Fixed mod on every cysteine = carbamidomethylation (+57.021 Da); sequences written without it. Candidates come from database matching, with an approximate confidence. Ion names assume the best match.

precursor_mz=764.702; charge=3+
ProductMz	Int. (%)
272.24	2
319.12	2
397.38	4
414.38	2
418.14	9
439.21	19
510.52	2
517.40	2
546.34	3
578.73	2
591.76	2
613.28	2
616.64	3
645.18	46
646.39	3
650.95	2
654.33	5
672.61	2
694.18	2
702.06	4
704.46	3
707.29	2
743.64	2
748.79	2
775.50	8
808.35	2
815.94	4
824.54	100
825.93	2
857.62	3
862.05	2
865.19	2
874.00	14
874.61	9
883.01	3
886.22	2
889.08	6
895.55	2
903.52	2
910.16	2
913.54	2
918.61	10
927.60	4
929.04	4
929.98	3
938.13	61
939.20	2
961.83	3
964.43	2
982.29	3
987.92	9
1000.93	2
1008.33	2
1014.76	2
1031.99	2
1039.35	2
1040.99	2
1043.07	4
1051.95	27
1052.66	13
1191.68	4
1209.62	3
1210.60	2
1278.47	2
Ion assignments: 272.24 -> y2+, 319.12 -> b2+, 418.14 -> b3+, 439.21 -> y3+, 546.34 -> b4+, 645.18 -> b5+, 654.33 -> y6+, 775.50 -> y16-H3PO4++, 824.54 -> y16++, 874.00 -> y17++, 883.01 -> b17-H2O++, 889.08 -> y18-H3PO4++, 918.61 -> b18-H2O++, 927.60 -> b18++, 938.13 -> y18++, 987.92 -> y19++, 1051.95 -> y20++
What it could be:
1. [+42.0106]-M[+15.9949]EVQVPSTLPVSALQGSAS[+79.9663]PR, highly likely, 85%
2. [+42.0106]-M[+15.9949]EVQVPSTLPVSALQGS[+79.9663]ASPR, less likely, 10%
The peaks do not settle the modification site.
Molecular formula: C94H159N26O36PS; Intensity explained: 71%; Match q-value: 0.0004; Measured neutral mass: 2291.084 Da; Order not shown by the fragments: P6-Q15, G16-A18, P20-R21

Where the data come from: The study asks which phosphorylation events depend on the kinase TAR1 in Chlamydomonas reinhardtii under photoautotrophic nitrogen-deficient conditions with air containing 5% CO2. Wild type, the tar1-1 mutant and a third line (C1, probably a complemented line) were sampled at 0, 0.5 and 6 h, with four replicates each, for phosphoproteomics. Recorded for this sample: organism: Chlamydomonas reinhardtii; material: cells; genotype: wild type; medium: photoautotrophic, nitrogen-deficient, air with 5% CO2. Digested with trypsin. For these measurements the instrument was LTQ Orbitrap. Fragment masses are of low resolution, good to about 0.5 m/z.